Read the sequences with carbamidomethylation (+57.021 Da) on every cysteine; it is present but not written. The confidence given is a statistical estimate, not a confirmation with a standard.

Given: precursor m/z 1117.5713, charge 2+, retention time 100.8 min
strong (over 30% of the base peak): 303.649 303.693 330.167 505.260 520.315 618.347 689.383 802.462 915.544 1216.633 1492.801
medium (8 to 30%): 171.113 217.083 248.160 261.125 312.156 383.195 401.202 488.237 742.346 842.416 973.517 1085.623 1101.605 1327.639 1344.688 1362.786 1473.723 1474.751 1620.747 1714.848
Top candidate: AVLDTLM[Oxidation]EQDADILAIQETK isolated at M+1 - 90%
Monoisotopic mass: 2232.1195 Da | Cleavages seen: 12 of 19 | Observed mass: 2233.128 Da (M+1 peak) | Order not shown by the fragments: A1-V2, L3-L6, A11-D12, Q17-E18, T19-K20
Ions assigned:
y2	248.160
y4	505.260
y5	618.347
y6	689.383
y7	802.462
y8	915.544
y10	1101.605
y11	1216.633
y12	1344.688
y13	1473.723
y14	1620.747
b2	171.113
y4-17	488.237
y12-17	1327.639
internal-LM[Oxidation]	261.125
internal-LDT-18	312.156
internal-LDT	330.167

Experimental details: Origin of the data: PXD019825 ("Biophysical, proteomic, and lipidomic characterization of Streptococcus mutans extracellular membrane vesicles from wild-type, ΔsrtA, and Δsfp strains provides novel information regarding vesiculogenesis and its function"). Species of origin: Streptococcus mutans serotype C. Sample conditions: material: cytoplasmic membrane; medium: Terleckyj defined medium; genotype: wild type. The protease here was trypsin. What were the spectra measured on? Q Exactive HF.